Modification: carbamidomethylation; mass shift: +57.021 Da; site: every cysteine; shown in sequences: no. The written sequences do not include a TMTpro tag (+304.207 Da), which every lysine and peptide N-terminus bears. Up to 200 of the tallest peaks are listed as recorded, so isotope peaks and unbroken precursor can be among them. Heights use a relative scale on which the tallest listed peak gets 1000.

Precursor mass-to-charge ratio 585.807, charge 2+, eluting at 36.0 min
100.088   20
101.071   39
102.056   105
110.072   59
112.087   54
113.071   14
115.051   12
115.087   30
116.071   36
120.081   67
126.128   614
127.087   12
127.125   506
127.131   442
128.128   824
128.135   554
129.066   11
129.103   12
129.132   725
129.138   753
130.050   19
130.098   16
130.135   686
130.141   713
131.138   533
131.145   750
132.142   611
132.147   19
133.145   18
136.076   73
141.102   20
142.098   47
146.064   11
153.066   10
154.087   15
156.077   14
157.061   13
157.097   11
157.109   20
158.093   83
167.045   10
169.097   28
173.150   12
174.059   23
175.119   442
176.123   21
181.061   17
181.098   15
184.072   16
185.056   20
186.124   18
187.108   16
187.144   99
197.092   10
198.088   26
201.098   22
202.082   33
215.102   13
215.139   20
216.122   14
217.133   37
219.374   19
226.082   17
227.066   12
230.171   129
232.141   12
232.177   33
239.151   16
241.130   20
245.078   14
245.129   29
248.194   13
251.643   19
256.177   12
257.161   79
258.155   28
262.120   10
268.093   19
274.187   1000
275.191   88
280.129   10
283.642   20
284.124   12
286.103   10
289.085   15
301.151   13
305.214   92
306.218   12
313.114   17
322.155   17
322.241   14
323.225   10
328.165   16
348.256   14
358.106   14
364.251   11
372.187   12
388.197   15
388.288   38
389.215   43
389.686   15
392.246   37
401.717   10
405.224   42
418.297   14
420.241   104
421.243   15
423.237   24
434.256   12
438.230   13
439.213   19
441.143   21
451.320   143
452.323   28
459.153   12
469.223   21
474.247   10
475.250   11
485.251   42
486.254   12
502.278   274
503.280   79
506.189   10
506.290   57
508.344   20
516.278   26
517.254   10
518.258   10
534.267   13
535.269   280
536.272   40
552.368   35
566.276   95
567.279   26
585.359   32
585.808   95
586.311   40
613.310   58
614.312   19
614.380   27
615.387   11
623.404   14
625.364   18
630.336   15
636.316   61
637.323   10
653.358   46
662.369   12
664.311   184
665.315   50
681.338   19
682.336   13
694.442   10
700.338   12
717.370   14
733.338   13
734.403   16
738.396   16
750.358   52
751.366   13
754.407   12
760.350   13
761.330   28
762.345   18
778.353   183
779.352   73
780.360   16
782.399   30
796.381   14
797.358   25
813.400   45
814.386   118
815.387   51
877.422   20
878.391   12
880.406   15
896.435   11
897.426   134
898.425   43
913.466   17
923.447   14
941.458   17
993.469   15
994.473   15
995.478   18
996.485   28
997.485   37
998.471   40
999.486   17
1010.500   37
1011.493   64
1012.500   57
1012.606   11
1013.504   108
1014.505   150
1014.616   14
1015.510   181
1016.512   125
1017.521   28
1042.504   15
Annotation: 102.056 imm E, 112.087 imm R-NH3, 120.081 imm F, 126.128 tag reporter, 127.125 tag reporter, 127.131 tag reporter, 128.128 tag reporter, 128.135 tag reporter, 129.132 tag reporter, 129.138 tag reporter, 130.135 tag reporter, 130.141 tag reporter, 131.138 tag reporter, 131.145 tag reporter, 132.142 tag reporter, 132.147 tag reporter, 133.145 tag reporter, 157.109 y1-H2O, 158.093 y1-NH3, 175.119 y1, 176.123 y1 iso1, 256.177 y2-H2O, 257.161 y2-NH3, 274.187 y2, 275.191 y2 iso1, 305.214 tag ion, 306.218 tag ion iso1, 364.251 a1, 372.187 y3-NH3, 389.215 y3, 392.246 b1, 506.189 internal-NFED, 506.290 b2, 518.258 y4, 585.808 p++, 586.311 p++ iso1, 625.364 a3, 653.358 b3, 754.407 a4, 762.345 y6-NH3, 782.399 b4, 880.406 b5-NH3, 897.426 b5, 898.425 b5 iso1
Best candidate: SNFEDVR
How sure: 0.95
PTMs: only the fixed ones | Formula: C44[13C]7H80N12[15N]2O17 | Calculated mass: 1169.6001 Da | Share of listed intensity explained: 66% | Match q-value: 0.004

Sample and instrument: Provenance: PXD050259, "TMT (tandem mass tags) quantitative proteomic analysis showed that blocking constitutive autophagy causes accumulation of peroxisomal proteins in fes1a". Source species: Arabidopsis thaliana. Nine-day-old seedlings were lysed in SDT buffer, digested with trypsin by FASP, and 100 µg peptides per sample were TMT-labelled. The pooled peptides were fractionated and analysed by LC-MS/MS on a Q Exactive HF. Recorded for this sample: material: seedlings; medium: MS solid medium. Digestion: trypsin. Spectra were acquired by HCD fragmentation; the instrument was Q Exactive HF.